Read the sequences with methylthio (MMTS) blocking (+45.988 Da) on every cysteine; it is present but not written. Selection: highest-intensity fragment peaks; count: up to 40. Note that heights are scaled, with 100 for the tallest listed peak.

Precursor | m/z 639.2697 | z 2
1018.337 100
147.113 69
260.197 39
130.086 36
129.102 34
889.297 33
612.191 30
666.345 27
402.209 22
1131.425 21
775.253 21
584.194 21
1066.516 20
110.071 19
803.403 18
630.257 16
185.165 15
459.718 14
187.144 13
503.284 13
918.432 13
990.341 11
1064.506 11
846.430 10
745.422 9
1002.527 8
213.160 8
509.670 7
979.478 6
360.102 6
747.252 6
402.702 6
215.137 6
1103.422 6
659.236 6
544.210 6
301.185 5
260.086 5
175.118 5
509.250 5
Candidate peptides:
- [-17.0265]-QCVDHYNEIK - almost certain, 99%
Modified residues: cyclisation to pyroglutamate on the N-terminus
Monoisotopic mass: 1276.5216 Da
Explained intensity: 80%
Bonds covered: 8 of 9
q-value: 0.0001
Residues whose order the peaks leave open: Q1-C2
Fragment matches: {"110.071": "immonium H", "129.102": "y1-H2O", "130.086": "y1-NH3", "147.113": "y1", "260.197": "y2", "360.102": "b3", "402.209": "y6++", "459.718": "y7++", "503.284": "y4", "509.250": "y8++", "509.670": "b8++", "584.194": "a5", "612.191": "b5", "630.257": "parent-H2O++", "666.345": "y5", "775.253": "b6", "803.403": "y6", "889.297": "b7", "918.432": "y7", "990.341": "a8", "1018.337": "b8", "1103.422": "a9", "1131.425": "b9"}

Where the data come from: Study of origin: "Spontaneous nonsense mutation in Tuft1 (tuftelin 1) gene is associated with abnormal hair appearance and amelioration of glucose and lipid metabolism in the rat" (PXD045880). Species sampled: Rattus norvegicus. Sample details: strain: BXH6 recombinant inbred; material: liver; genotype: Tuft1 nonsense mutant. Proteins were proteolysed with trypsin. Instrument: Orbitrap Exploris 480, HCD.